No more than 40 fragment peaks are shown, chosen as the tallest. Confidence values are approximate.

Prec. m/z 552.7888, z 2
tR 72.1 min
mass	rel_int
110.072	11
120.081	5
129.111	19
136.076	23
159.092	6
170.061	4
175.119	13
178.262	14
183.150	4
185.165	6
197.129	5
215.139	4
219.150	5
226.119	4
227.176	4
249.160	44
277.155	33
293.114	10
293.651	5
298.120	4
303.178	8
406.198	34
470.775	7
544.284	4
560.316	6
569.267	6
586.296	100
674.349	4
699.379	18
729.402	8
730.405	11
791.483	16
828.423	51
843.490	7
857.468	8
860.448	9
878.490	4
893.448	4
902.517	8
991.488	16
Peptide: IYEIPGQER - 0.99
Modifications: none
Intensity explained: 64%
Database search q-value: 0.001
From protein: Acetylornithine aminotransferase (argD, Q2KCV1)
Position in protein: 70-78
Protein's organism: Rhizobium etli
Precursor neutral mass: 1103.563 Da
Peaks accounted for: 136.076 (Y immonium); 175.119 (y1); 249.160 (a2); 277.155 (b2); 293.114 (internal-YE); 293.651 (y5^2); 406.198 (b3); 569.267 (y5-NH3); 586.296 (y5); 699.379 (y6); 828.423 (y7); 991.488 (y8)

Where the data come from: The sample was taken from Rhizobium etli CFN 42. Experimental condition: strain: CFN42; material: free-living cells; setting: free-living culture; time: 6 h growth; medium: minimal medium with ammonium chloride and succinate. Digestion was done with trypsin. Fragmentation by HCD; spectra measured on LTQ.